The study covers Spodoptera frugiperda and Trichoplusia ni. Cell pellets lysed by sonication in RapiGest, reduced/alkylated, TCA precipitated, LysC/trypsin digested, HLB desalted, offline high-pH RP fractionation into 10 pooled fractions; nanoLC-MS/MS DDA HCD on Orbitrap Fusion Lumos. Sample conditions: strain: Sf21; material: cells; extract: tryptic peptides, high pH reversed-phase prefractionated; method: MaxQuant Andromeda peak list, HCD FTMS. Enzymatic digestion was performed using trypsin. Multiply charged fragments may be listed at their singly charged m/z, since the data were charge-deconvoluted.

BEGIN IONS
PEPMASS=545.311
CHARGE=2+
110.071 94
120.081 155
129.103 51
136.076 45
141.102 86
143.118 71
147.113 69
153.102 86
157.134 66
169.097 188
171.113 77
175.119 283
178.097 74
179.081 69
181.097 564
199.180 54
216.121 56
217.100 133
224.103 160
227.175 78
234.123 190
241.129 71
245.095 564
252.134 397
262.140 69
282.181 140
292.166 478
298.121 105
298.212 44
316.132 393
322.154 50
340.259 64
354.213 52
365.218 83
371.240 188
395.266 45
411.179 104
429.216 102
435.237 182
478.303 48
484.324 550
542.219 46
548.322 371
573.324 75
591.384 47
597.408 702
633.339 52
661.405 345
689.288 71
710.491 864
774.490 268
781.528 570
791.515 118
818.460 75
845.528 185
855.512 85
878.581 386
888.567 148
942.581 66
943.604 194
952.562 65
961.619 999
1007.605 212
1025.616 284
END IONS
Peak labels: y1 +R 175.119, y2 +M(+15.99) 322.154, y3 +I 435.237, y4 +I 548.322, y5 +L 661.405, y6 +L 774.490, y7 +A 845.528, y8 +P 942.581, b2 +M(+15.99)P 245.095, b3 +A 316.132, b4 +L 429.216, y3-CH4SO 371.240, y4-CH4SO 484.324, y5-CH4SO 597.408, y6-CH4SO 710.491, y7-CH4SO 781.528, y8-CH4SO 878.581, b2-CH4SO 181.097, b3-CH4SO 252.134, b3-H2O 298.121, b4-CH4SO 365.218, b5-CH4SO 478.303, b6-CH4SO 591.384, a2 217.100, PAL internal 282.181, ALL internal 298.212, LLI internal 340.259, PALL internal 395.266
Candidate peptides:
  M(+15.99)PALLIIM(+15.99)R (confidence 99%)
PTMs: oxidation on M1 and oxidation on M8
Monoisotopic mass: 1088.6086 Da
Bond coverage: 8 of 8
Order taken from the database: none